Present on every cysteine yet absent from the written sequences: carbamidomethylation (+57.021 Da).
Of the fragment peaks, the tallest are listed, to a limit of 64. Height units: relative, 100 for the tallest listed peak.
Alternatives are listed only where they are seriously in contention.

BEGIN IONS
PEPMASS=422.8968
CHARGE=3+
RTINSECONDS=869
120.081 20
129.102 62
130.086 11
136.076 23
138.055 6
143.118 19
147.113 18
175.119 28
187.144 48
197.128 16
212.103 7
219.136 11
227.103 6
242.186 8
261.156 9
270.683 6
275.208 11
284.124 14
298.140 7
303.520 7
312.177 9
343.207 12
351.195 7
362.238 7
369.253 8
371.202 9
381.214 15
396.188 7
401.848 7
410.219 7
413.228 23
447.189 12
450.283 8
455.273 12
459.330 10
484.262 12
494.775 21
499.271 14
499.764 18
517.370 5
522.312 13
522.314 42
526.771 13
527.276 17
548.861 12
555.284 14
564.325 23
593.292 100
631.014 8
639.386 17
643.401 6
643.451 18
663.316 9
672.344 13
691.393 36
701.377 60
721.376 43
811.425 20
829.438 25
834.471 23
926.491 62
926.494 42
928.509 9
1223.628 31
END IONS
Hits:
1) TLAM[Oxidation]IKPDAYK | almost certain
Modified residues: oxidation on M4; Elemental formula: C57H95N13O17S; Mass error: -0.3 ppm; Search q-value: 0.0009; Protein: Nucleoside diphosphate kinase (CHLRE_12g558700v5, A8JGW5); Species: Chlamydomonas reinhardtii; Observed mass: 1265.669 Da; Order taken from the database: T1-L2, A3-M4, P7-D8, A9-Y10
Assigned peaks: 129.102 y1-H2O; 130.086 y1-NH3; 136.076 Y immonium; 147.113 y1; 187.144 a2; 197.128 b2-H2O; 284.124 int. PDA; 381.214 y3; 447.189 int. PDAY; 494.775 y9-CH4SO²⁺; 526.771 y9²⁺; 527.276 y9²⁺ isotope; 593.292 y5; 721.376 y6; 834.471 y7

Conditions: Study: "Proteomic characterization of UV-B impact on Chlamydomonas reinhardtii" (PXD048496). The biological source of the sample is Chlamydomonas reinhardtii. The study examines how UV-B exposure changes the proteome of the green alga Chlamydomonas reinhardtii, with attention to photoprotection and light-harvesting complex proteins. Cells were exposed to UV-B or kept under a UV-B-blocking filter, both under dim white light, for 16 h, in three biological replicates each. Experimental condition: material: cells, membrane-enriched pellet; treatment: control (UV-B blocked); time: 16 h; medium: High Salt Medium. The protease used was trypsin. The instrument used was Q Exactive HF.